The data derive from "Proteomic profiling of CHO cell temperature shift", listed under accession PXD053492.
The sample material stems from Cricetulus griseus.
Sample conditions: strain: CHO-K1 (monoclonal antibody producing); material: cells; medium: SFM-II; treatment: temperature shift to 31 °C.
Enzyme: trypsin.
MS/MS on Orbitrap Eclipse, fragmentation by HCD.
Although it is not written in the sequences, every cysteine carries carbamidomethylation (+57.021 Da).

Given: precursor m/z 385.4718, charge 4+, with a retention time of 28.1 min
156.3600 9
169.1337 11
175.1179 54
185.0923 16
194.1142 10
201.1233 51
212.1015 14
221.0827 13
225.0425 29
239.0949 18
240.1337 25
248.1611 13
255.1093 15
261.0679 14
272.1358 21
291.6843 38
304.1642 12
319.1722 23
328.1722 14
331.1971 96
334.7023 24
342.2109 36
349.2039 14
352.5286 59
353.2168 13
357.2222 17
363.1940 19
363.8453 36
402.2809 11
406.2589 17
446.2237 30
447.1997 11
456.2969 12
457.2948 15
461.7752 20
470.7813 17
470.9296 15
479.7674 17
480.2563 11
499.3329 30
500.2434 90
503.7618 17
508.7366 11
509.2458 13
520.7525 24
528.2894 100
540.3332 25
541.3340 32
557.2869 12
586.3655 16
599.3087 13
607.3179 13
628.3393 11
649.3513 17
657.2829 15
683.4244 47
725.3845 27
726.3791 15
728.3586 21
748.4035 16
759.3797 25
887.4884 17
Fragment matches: 402.2809 = y_3 +VRK, 499.3329 = y_4 +P, 586.3655 = y_5 +S, 683.4244 = y_6 +P, 342.2109 = y_6(2+), 406.2589 = y_7(2+) +K, 470.7813 = y_8(2+) +E, 272.1358 = b_2 +DR, 500.2434 = b_4 +LD, 599.3087 = b_5 +V, 728.3586 = b_6 +E, 461.7752 = y_8-H2O(2+), 255.1093 = b_2-NH3, 357.2222 = a_3
Peptide candidates:
  DRLDVEKPSPVRK [very high, 99%]
PTMs: none
Formula: C66H115N21O21
Intensity explained: 25%
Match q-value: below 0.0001
Protein's organism: Cricetulus griseus
Neutral mass: 1537.858 Da
Order not fixed by the main ion series: D1-R2, L3-D4, V11-K13